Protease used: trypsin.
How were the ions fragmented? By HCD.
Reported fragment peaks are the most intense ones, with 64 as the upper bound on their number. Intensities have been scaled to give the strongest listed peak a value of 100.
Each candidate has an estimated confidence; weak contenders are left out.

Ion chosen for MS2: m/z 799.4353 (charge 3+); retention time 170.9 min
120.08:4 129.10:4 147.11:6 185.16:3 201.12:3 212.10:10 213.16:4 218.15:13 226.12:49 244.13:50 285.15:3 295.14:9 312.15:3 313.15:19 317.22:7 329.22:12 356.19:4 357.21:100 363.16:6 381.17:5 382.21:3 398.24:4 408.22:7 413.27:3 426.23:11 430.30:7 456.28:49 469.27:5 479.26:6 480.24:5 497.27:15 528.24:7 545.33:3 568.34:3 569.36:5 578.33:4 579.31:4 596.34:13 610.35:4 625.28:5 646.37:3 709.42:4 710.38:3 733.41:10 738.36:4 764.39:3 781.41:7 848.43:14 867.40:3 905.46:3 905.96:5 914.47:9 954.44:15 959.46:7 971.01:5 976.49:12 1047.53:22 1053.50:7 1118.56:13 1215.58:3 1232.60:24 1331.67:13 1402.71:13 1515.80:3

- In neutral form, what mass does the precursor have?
  2395.284 Da. Working: subtract the proton mass 1.00728 from the m/z, then multiply by 3.

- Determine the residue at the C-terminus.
  K, lysine.

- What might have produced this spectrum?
  (+43.01)-SLLVIPNTLAVNAAQDSTDLVAK - high

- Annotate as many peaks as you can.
  y1-H2O 129.10; y1 147.11; LV-CO internal 185.16; y2-NH3 201.12; PN internal 212.10; LV internal 213.16; y2 218.15; b2-H2O 226.12; b2 244.13; AVN internal 285.15; PNT-H2O internal 295.14; PNT internal 313.15; y3 317.22; a3 329.22; AVNA internal 356.19; b3 357.21; LAVN internal 398.24; y4-NH3 413.27; IPNT internal 426.23; y4 430.30; b4 456.28; PNTLA internal 497.27; y5 545.33; b5 569.36; PNTLAV internal 596.34; y6 646.37; y7 733.41; y8 848.43; y18-H2O^2 905.46; y18-NH3^2 905.96; y18^2 914.47; y9-NH3 959.46; y19^2 971.01; y9 976.49; y10 1047.53; y11 1118.56; y12-NH3 1215.58; y12 1232.60; y13 1331.67; y14 1402.71; y15 1515.80